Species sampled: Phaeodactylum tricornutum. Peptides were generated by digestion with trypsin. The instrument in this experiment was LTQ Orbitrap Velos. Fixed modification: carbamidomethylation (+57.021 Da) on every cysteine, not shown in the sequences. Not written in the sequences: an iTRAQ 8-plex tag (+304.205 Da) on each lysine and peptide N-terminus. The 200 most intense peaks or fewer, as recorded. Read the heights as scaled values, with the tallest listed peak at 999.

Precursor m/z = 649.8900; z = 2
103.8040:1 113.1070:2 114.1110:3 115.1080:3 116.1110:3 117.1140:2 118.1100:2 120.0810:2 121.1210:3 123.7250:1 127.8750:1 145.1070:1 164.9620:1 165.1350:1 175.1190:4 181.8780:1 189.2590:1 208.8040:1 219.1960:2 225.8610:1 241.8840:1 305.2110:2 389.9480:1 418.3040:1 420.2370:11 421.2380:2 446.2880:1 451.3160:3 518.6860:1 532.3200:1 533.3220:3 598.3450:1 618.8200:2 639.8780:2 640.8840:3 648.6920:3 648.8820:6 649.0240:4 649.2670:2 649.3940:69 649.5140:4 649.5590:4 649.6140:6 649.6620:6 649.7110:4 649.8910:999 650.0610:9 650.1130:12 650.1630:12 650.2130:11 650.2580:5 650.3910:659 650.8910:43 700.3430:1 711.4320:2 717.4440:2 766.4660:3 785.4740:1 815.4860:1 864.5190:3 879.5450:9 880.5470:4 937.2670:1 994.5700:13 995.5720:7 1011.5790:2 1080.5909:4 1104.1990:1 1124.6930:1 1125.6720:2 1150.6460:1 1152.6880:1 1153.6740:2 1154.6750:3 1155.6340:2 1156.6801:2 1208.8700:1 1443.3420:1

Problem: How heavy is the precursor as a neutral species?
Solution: 1297.765 Da; that is (m/z − 1.00728) times 2.

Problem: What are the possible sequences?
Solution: DIALFFLR
Assignment confidence: confident, 99%

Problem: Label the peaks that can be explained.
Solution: reporter ion (113.1070), reporter ion (114.1110), reporter ion (115.1080), reporter ion (116.1110), reporter ion (117.1140), reporter ion (118.1100), reporter ion (121.1210), y1 (175.1190), whole tag (305.2110), b1 (420.2370), b1 M+1 (421.2380), b2 (533.3220), parent-18(2+) (640.8840), parent(2+) (649.8910), b4 (717.4440), y6 (766.4660), b5 (864.5190), y7 (879.5450), y7 M+1 (880.5470), b6 (1011.5790)